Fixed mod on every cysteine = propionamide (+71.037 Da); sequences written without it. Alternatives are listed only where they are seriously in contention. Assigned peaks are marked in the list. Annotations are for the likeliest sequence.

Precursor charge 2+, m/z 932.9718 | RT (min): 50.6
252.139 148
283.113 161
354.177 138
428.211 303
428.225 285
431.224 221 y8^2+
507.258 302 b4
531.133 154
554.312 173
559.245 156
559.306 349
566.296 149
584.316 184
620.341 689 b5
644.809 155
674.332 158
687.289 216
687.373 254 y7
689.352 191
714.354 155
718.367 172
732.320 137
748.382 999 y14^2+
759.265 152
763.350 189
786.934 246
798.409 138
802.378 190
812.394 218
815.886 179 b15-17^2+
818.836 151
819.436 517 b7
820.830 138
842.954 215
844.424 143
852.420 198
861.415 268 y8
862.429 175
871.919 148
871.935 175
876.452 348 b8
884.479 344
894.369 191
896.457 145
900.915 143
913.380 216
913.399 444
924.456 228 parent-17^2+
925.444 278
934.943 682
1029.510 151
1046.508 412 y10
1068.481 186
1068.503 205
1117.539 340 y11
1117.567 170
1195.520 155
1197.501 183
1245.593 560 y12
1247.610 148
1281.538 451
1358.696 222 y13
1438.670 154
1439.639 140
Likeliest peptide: (+27.99)-EIVHIQAGQCGNQIGAK 40%; alternatively (+27.99)-EIVHLQAGQCGNQIGAK 40%
The sequence fits with Ile and with Leu.
Precursor neutral mass: 1863.929 Da

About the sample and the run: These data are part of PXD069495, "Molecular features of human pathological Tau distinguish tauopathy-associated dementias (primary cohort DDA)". The sample was obtained from Homo sapiens. Sample conditions: material: cerebral cortex; clinical group: chronic traumatic encephalopathy; extract: sarkosyl-insoluble fraction. Protein digestion was performed with trypsin. Acquired on timsTOF Pro.